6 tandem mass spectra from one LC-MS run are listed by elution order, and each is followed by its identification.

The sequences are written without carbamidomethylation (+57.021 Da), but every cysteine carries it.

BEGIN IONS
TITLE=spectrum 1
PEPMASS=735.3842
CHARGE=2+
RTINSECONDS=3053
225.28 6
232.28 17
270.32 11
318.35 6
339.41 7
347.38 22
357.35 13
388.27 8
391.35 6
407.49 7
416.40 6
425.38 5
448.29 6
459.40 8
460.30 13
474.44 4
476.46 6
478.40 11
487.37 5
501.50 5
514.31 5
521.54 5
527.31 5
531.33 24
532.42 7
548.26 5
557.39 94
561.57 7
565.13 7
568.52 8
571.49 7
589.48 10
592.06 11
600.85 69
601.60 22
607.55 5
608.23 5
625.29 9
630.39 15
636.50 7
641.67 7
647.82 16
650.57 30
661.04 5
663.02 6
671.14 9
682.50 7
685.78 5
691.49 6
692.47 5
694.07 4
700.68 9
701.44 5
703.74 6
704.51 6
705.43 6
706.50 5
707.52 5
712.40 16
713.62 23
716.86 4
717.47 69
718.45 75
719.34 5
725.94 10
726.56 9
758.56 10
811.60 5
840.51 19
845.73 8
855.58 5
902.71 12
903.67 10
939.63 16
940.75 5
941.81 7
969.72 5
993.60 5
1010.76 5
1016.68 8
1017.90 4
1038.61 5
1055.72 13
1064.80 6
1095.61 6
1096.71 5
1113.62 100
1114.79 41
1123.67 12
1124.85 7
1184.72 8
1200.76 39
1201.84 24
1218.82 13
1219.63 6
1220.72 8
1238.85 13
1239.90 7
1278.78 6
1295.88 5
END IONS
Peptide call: VAVSPNGSQVALDGR [99%]
Molecular formula: C61H104N20O22
Labelled peaks:
* 232.28 = y2+
* 347.38 = y3+
* 460.30 = y4+
* 531.33 = y5+
* 630.39 = y6+
* 758.56 = y7+
* 1016.68 = y10+
* 1113.62 = y11+
* 557.39 = y11++
* 1200.76 = y12+
* 600.85 = y12++
* 650.57 = y13++
* 270.32 = b3+
* 357.35 = b4+
* 568.52 = b6+
* 625.29 = b7+
* 712.40 = b8+
* 840.51 = b9+
* 939.63 = b10+
* 1123.67 = b12+
* 1238.85 = b13+
* 1295.88 = b14+
* 514.31 = y5-NH3+
* 592.06 = y12-H2O++
* 993.60 = b11-NH3+
* 1220.72 = b13-H2O+
* 1278.78 = b14-NH3+
* 726.56 = p-H2O++
* 532.42 = y5+ 13C
* 940.75 = b10+ 13C
* 1114.79 = y11+ 13C
* 1124.85 = b12+ 13C
* 1201.84 = y12+ 13C
* 1239.90 = b13+ 13C

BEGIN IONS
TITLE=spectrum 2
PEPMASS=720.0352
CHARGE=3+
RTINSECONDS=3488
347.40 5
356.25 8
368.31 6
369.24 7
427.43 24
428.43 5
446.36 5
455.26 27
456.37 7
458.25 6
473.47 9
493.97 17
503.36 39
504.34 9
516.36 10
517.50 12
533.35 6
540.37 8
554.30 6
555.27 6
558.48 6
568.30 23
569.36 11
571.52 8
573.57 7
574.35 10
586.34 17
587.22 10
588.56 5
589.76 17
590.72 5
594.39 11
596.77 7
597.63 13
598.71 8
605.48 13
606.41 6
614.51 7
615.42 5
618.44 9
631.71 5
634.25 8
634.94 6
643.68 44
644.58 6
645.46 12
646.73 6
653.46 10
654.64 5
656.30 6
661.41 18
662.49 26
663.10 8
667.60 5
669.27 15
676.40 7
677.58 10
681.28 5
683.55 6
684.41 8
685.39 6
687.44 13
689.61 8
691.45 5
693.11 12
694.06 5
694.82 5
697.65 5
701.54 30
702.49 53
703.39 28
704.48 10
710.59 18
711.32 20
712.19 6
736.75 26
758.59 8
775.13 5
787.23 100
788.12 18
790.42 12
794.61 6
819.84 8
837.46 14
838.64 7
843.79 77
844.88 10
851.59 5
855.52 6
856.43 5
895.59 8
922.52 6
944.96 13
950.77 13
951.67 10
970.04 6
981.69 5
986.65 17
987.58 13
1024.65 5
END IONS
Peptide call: EEDVITSVNGKPVESAGGLTR [99%]
Molecular formula: C90H152N26O35
Labelled peaks:
* 446.36 = y4+
* 503.36 = y5+
* 574.35 = y6+
* 661.41 = y7+
* 790.42 = y8+
* 986.65 = y10+
* 493.97 = y10++
* 643.68 = y13++
* 693.11 = y14++
* 736.75 = y15++
* 787.23 = y16++
* 843.79 = y17++
* 950.77 = y19++
* 687.44 = b6+
* 455.26 = b4-H2O+
* 568.30 = b5-H2O+
* 586.34 = b5+ or y12++
* 456.37 = b4-H2O+ 13C
* 504.34 = y5+ 13C
* 569.36 = b5-H2O+ 13C

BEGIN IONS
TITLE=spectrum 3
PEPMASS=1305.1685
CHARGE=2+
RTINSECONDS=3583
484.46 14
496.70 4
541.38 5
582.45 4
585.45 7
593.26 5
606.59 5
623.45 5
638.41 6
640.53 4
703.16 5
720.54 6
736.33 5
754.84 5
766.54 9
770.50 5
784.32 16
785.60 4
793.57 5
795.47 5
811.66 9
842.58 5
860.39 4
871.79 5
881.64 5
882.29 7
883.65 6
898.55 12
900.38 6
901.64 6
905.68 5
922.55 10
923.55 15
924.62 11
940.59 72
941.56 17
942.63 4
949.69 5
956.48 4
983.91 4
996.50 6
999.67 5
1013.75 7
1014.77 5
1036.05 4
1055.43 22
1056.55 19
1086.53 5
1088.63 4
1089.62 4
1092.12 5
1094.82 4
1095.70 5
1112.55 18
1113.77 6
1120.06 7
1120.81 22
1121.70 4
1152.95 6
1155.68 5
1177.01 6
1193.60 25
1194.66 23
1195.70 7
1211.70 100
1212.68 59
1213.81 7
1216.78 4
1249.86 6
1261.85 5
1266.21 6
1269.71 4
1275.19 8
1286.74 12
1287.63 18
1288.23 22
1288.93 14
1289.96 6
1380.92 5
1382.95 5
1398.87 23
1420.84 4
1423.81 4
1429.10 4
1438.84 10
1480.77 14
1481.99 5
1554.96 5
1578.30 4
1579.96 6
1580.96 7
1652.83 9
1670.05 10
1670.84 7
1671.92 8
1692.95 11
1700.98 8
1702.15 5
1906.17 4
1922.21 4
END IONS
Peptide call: IQEGATATQIVGNDGVDENGRPIVR [90%]
Molecular formula: C108H181N35O40
Labelled peaks:
* 484.46 = y4+
* 640.53 = y5+
* 811.66 = y7+
* 940.59 = y8+
* 1055.43 = y9+
* 1211.70 = y11+
* 900.38 = b9+
* 1013.75 = b10+
* 1112.55 = b11+
* 1398.87 = b14+
* 1554.96 = b16+
* 1670.05 = b17+
* 623.45 = y5-NH3+
* 793.57 = y7-H2O+
* 922.55 = y8-H2O+
* 923.55 = y8-NH3+
* 1193.60 = y11-H2O+
* 1423.81 = y13-NH3+
* 1480.77 = y14-NH3+
* 1692.95 = y16-NH3+
* 582.45 = b6-H2O+
* 996.50 = b10-NH3+
* 1095.70 = b11-NH3+
* 1438.84 = b15-NH3+
* 1652.83 = b17-NH3+
* 924.62 = y8-NH3+ 13C
* 941.56 = y8+ 13C
* 1014.77 = b10+ 13C
* 1194.66 = y11-H2O+ 13C
* 1212.68 = y11+ 13C

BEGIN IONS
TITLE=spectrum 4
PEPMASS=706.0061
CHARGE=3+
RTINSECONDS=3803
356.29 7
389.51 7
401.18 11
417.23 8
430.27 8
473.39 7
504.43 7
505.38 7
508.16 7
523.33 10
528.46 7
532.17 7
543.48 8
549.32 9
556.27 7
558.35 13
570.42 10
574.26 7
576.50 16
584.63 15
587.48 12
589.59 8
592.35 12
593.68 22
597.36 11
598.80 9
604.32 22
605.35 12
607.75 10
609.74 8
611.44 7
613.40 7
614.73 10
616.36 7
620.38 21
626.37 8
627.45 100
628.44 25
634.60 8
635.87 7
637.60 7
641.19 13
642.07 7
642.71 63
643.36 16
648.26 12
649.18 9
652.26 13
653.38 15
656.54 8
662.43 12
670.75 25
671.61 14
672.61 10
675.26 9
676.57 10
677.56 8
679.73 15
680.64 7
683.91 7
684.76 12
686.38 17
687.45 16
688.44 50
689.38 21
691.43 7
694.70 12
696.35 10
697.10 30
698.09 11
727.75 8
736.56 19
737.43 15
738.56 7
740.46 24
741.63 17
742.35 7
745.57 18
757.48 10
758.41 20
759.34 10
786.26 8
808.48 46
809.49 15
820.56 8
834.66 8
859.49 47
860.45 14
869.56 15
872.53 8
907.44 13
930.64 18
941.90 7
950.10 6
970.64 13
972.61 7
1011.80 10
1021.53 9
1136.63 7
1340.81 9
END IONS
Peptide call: ATPEESAANNNSATMPILER [90%]
Molecular formula: C86H142N26O34S
Labelled peaks:
* 417.23 = y3+
* 627.45 = y5+
* 758.41 = y6+
* 859.49 = y7+
* 430.27 = y7++
* 930.64 = y8+
* 972.61 = y18++
* 686.38 = b7+
* 757.48 = b8+
* 745.57 = b15++
* 740.46 = y6-H2O+
* 597.36 = b6-H2O+
* 736.56 = b15-H2O++
* 628.44 = y5+ 13C
* 759.34 = y6+ 13C
* 860.45 = y7+ 13C

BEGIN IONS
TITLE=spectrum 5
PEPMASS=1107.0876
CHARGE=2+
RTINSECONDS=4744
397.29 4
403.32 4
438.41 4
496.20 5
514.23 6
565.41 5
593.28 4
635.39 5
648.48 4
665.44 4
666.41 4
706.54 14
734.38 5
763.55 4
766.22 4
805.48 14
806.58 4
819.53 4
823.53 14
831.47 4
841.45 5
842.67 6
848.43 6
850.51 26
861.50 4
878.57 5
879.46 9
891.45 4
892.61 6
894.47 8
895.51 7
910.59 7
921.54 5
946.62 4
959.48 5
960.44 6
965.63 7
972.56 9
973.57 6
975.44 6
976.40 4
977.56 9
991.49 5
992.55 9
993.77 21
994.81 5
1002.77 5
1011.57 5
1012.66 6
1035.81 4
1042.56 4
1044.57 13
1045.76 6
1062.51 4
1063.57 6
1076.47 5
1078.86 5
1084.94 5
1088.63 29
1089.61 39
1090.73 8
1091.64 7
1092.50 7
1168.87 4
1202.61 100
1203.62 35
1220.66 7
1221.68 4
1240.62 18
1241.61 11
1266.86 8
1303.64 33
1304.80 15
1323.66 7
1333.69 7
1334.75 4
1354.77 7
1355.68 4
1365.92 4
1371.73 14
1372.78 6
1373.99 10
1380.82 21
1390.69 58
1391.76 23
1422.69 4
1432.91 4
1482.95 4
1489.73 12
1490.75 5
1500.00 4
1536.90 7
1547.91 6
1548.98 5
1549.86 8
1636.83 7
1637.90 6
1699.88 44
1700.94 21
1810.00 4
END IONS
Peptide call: LAVTEPLVSTPGAENGNAGFLR [90%]
Molecular formula: C97H157N27O32
Labelled peaks:
* 734.38 = y7+
* 848.43 = y8+
* 977.56 = y9+
* 1202.61 = y12+
* 1303.64 = y13+
* 1390.69 = y14+
* 1489.73 = y15+
* 1699.88 = y17+
* 850.51 = y17++
* 965.63 = y19++
* 514.23 = b5+
* 823.53 = b8+
* 910.59 = b9+
* 1011.57 = b10+
* 1536.90 = b16+
* 831.47 = y8-NH3+
* 959.48 = y9-H2O+
* 960.44 = y9-NH3+
* 496.20 = b5-H2O+
* 706.54 = b7-H2O+
* 805.48 = b8-H2O+
* 892.61 = b9-H2O+
* 806.58 = b8-H2O+ 13C
* 1203.62 = y12+ 13C
* 1304.80 = y13+ 13C
* 1391.76 = y14+ 13C
* 1490.75 = y15+ 13C
* 1700.94 = y17+ 13C

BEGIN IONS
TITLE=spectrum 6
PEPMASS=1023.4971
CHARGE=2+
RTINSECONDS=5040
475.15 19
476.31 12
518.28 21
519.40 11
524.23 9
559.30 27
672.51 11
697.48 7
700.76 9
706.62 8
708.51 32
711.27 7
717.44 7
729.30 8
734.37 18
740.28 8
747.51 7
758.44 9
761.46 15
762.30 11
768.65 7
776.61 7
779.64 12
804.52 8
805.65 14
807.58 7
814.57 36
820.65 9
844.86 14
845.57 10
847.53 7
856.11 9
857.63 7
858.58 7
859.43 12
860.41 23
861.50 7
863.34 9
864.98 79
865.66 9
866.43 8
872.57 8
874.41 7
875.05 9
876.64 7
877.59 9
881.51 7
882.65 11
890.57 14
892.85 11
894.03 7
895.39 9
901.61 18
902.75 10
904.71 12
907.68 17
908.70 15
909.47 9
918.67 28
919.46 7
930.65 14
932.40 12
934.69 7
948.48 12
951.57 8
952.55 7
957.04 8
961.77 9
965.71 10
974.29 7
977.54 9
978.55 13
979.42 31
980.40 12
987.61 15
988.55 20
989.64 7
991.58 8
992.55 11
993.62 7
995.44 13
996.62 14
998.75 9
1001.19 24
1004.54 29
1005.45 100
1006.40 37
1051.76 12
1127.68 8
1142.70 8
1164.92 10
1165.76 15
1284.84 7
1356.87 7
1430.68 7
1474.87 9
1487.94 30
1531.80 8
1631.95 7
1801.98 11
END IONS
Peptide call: DAMPPGGAAIYTGTAIPEWK [99%]
Molecular formula: C93H140N22O28S
Labelled peaks:
* 559.30 = y4+
* 672.51 = y5+
* 901.61 = y8+
* 1165.76 = y10+
* 711.27 = y13++
* 1631.95 = y16+
* 864.98 = y17++
* 930.65 = y18++
* 697.48 = b8+
* 881.51 = b10+
* 1487.94 = b16+
* 807.58 = y16-H2O++
* 1127.68 = b12-H2O+
* 1356.87 = b15-H2O+
* 902.75 = y8+ 13C

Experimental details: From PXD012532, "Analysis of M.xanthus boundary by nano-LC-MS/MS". Organism: Myxococcus xanthus DK 1622. Proteomics of Myxococcus xanthus colony boundaries formed between wild-type DK1622 and the incompatible immunity mutant ΔMXAN_0049 on agar plates. Cells from the boundary zone are compared with cells from non-boundary interaction zones (DK1622 against DK1622 and ΔMXAN_0049 against ΔMXAN_0049), with three biological replicates each. The proteins were cleaved with trypsin. Tandem mass spectra were obtained on LTQ Orbitrap Velos by means of CID fragmentation. Low-resolution MS/MS; allow 0.5 m/z on fragment masses.